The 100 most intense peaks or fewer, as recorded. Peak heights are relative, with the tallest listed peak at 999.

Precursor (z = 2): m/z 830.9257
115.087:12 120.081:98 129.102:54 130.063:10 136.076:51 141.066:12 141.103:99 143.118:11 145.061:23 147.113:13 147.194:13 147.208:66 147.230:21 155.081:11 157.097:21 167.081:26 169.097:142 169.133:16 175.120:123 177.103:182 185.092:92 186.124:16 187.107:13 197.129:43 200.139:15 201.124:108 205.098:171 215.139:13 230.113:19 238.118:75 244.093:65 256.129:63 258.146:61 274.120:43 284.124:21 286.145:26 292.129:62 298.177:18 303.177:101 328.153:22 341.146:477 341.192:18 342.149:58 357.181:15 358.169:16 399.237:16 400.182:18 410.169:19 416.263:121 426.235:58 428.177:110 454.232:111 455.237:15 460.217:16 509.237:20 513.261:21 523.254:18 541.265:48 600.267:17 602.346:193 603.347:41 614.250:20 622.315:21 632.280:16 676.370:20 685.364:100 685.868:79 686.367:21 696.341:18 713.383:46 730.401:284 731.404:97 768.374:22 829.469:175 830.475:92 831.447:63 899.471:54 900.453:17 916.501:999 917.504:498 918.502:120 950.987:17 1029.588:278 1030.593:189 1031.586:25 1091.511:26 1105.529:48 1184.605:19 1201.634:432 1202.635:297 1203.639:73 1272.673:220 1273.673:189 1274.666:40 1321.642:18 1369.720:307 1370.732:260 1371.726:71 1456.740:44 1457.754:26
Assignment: GFSPAD(+57.02)ISVQWLQR
Confidence: 0.90
Molecular formula: C75H113N21O22
Theoretical neutral mass: 1659.8369 Da
Error: -0.0 ppm
Measured neutral mass: 1659.837 Da
Residues whose order the peaks leave open: G1-F2, S8-V9
Assignments:
- imm. F, 120.081
- internal PA-CO, 141.103
- internal SP-CO, 157.097
- internal SP-H2O, 167.081
- internal PA, 169.097
- y1, 175.120
- a2, 177.103
- internal SP, 185.092
- internal SV, 187.107
- internal IS, 201.124
- b2, 205.098
- internal SPA-H2O, 238.118
- internal AD(+57.02), 244.093
- internal SPA, 256.129
- b3-H2O, 274.120
- b3, 292.129
- y2, 303.177
- internal PAD(+57.02), 341.146
- internal PAD(+57.02) iso1, 342.149
- y3-NH3, 399.237
- y3, 416.263
- internal SPAD(+57.02), 428.177
- internal PAD(+57.02)I, 454.232
- internal PAD(+57.02)I iso1, 455.237
- b5, 460.217
- internal PAD(+57.02)IS, 541.265
- y4, 602.346
- y4 iso1, 603.347
- b6-H2O, 614.250
- y11-H2O++, 676.370
- y11++, 685.364
- y11++ iso1, 685.868
- y11++ iso2, 686.367
- y5-NH3, 713.383
- y5, 730.401
- y5 iso1, 731.404
- y7-NH3, 899.471
- y7, 916.501
- y7 iso1, 917.504
- y7 iso2, 918.502
- y8, 1029.588
- y8 iso1, 1030.593
- y9-NH3, 1184.605
- y9, 1201.634
- y9 iso1, 1202.635
- y9 iso2, 1203.639
- y10, 1272.673
- y10 iso1, 1273.673
- y10 iso2, 1274.666
- y11, 1369.720
- y11 iso1, 1370.732
- y11 iso2, 1371.726
- y12, 1456.740
- y12 iso1, 1457.754

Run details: Protease: trypsin. Note that the data were acquired on Orbitrap Fusion Lumos with HCD fragmentation.